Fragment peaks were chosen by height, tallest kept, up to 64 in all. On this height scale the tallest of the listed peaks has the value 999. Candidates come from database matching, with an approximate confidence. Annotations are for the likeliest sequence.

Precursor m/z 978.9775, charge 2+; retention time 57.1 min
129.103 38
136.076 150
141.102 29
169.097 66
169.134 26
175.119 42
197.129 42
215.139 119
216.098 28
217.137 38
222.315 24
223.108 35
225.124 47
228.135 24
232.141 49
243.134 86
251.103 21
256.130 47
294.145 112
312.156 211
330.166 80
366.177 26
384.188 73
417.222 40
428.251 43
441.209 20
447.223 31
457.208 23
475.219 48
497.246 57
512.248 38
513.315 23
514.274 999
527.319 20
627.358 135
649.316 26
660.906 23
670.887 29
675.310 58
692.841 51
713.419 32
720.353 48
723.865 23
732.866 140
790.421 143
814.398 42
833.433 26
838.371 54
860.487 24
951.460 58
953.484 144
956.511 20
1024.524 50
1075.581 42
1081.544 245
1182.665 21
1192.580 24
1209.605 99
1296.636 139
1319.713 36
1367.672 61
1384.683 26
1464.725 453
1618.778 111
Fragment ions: 175.119: y1 +R | 232.141: y2 +G | 417.222: y4 +GQ | 514.274: y5 +P | 627.358: y6 +I | 790.421: y7 +Y | 953.484: y8 +Y | 1024.524: y9 +A | 1081.544: y10 +G | 1209.605: y11 +Q | 1296.636: y12 +S | 1367.672: y13 +A | 1464.725: y14 +P | 732.866: y14++ | 814.398: y15++ +Y | 243.134: b2 +Q[+0.9840]I | 330.166: b3 +S | 497.246: y5-NH3 | 1192.580: y11-NH3 | 723.865: y14-H2O++ | 225.124: b2-H2O | 312.156: b3-H2O | 475.219: b4-H2O | 215.139: a2 | 141.102: int(PA-CO) | 169.097: int(PA) | 216.098: int(SQ) | 223.108: int(SY-CO) | 251.103: int(SY) | 256.130: int(PAS) | 384.188: int(PASQ) | 441.209: int(PASQG) | 512.248: int(PASQGA) | 136.076: immonium Y
Assignment: Q[+0.9840]ISYPASQGAYYIPGQGR
Conf.: firm
Modifications: deamidation on Q1 | Elemental formula: C88H129N23O28 | Theoretical neutral mass: 1955.9377 Da | Mass error: +1.4 ppm | Share of listed intensity explained: 78% | Bonds covered: 15 of 17 | Residues the ladder does not order: Q1-I2, G15-Q16

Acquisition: The material is from Homo sapiens. Method used for fragmentation: HCD.